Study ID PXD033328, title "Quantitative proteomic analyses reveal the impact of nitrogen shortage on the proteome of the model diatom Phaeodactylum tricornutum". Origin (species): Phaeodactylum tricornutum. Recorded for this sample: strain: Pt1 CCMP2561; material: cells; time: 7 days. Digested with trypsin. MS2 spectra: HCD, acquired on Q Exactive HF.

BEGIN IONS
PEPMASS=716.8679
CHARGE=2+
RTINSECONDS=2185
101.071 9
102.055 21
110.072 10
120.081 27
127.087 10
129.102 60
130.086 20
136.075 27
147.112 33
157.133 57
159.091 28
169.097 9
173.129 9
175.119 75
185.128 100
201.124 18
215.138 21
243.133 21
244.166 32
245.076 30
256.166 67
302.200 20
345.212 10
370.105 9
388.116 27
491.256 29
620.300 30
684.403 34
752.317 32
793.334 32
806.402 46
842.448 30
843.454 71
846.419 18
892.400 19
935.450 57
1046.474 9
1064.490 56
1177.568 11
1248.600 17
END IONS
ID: LAALEESVESQTR (confident)
PTMs: none
Molecular formula: C59H101N17O24
Calculated monoisotopic mass: 1431.7205 Da
Error: +0.5 ppm
Explained intensity: 50%
Backbone bonds with an ion: 8 of 12
Protein's organism: Phaeodactylum tricornutum
Measured neutral mass: 1431.721 Da
Order taken from the database: L1-A2, S7-V8, S10-T12
Peak labels: 101.071 (immonium Q) | 102.055 (immonium E) | 157.133 (a2) | 175.119 (y1) | 185.128 (b2) | 215.138 (internal LE-CO) | 243.133 (internal LE) | 256.166 (b3) | 491.256 (y4) | 620.300 (y5) | 806.402 (y7) | 935.450 (y8) | 1046.474 (y9-H2O) | 1064.490 (y9) | 1177.568 (y10) | 1248.600 (y11)